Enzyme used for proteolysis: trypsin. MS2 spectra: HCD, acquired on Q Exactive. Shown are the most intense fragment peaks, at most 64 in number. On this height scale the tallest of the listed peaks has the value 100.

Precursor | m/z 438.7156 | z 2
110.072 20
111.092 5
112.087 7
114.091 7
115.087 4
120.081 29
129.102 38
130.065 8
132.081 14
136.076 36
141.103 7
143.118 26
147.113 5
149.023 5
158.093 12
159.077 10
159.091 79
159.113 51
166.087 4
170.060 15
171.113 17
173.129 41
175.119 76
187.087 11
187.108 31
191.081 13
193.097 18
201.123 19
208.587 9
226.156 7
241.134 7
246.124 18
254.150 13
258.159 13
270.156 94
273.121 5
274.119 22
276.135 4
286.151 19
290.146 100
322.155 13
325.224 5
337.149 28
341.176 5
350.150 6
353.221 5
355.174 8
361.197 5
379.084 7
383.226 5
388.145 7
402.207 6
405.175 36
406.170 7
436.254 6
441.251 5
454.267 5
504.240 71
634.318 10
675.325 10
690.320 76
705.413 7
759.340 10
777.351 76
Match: VSWVDDR 0.99
Mods: none
Precursor error: +3.3 ppm
Cleavages seen: 6 of 6
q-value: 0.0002
Residues whose order the peaks leave open: none
Peak annotations: 112.09 -> Imm-R-NH3 | 158.09 -> y1-NH3+ | 159.09 -> Imm-W | 159.11 -> a2+ | 175.12 -> y1+ | 187.11 -> b2+ | 246.12 -> int SW-CO | 273.12 -> y2-NH3+ | 274.12 -> int SW | 290.15 -> y2+ | 337.15 -> y5-NH3++ | 355.17 -> b3-H2O+ | 388.15 -> y3-NH3+ | 405.18 -> y3+ | 504.24 -> y4+ | 690.32 -> y5+ | 759.34 -> y6-H2O+ | 777.35 -> y6+